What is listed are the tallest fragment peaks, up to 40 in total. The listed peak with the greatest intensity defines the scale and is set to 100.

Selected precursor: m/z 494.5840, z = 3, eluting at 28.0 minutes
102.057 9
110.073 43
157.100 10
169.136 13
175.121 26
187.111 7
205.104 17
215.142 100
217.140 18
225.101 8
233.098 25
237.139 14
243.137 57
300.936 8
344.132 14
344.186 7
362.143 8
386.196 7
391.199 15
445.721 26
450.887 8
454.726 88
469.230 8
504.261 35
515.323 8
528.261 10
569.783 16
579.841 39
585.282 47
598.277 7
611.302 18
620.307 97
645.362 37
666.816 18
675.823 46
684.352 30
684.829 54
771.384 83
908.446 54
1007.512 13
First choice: IETMVHSVGHSER, 99%
Mass error: +14.1 ppm
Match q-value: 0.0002
Organism: Carnobacterium maltaromaticum
Order not shown by the fragments: S11-E12
Peaks accounted for:
ion	m/z
a2	215.142
y11^2+	620.307
y8^2+	454.726
y7	771.384
b2	243.137
y8	908.446
y12^2+	684.829
y5	585.282
y12-H2O^2+	675.823
H immonium	110.073
y9^2+	504.261
y6	684.352
y1	175.121
y8-H2O^2+	445.721
internal TM	233.098
y11-H2O^2+	611.302
internal TM-CO	205.104
y10^2+	569.783
y3	391.199
internal VH	237.139
internal ETM-H2O	344.132
y9	1007.512
internal VG	157.100
y4	528.261
E immonium	102.057
internal HS	225.101
internal ETM	362.143
internal TMVH	469.230
internal SV	187.111
y7^2+	386.196
b3	344.186

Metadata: Recorded for this sample: material: bacterial cells; medium: meat simulation medium; time: exponential growth phase. Enzyme: trypsin. Fragment spectra were generated by HCD and measured on Q Exactive HF-X.